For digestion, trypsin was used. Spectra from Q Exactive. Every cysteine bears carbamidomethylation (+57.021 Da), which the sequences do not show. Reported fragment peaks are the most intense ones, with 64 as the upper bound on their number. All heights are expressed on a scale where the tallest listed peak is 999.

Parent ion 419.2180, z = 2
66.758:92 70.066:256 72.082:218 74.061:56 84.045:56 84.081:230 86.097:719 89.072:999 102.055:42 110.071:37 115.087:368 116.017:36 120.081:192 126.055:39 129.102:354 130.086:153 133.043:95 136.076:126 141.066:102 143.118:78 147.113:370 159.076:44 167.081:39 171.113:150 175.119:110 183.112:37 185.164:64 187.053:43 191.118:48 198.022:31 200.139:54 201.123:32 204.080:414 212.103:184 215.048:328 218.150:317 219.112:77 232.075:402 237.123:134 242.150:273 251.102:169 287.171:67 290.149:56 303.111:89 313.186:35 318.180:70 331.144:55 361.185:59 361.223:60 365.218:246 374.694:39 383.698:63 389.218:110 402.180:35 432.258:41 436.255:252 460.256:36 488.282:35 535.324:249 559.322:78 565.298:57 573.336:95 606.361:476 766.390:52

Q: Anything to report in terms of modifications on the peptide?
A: No modification to report.

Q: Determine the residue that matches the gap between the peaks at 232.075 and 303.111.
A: The gap equals 71.036 and corresponds to alanine (A), which has a residue mass of 71.037.

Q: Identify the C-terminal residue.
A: K (lysine).

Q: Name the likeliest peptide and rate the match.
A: ACAVAFAK
Certainty: 99%
Also possible: -

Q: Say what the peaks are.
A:
- 147.113: y1
- 218.150: y2
- 365.218: y3
- 436.255: y4
- 535.324: y5
- 606.361: y6
- 766.390: y7
- 383.698: y7²⁺
- 232.075: b2
- 303.111: b3
- 402.180: b4
- 129.102: y1-H2O
- 130.086: y1-NH3
- 200.139: y2-H2O
- 201.123: y2-NH3
- 204.080: a2
- 242.150: internal AVA
- 290.149: internal AFA
- 318.180: internal VAF
- 331.144: internal CAV
- 389.218: internal AVAF
- 72.082: immonium V
- 84.081: immonium K-NH3
- 120.081: immonium F
- 133.043: immonium C(cam)

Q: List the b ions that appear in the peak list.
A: b2, b3 and b4.

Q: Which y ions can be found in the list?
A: y1, y2, y3, y4, y5, y6 and y7.

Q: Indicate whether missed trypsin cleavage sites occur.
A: Count: 0.

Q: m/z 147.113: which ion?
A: m/z 147.113 represents y1, namely the last residue (K), charge 1+.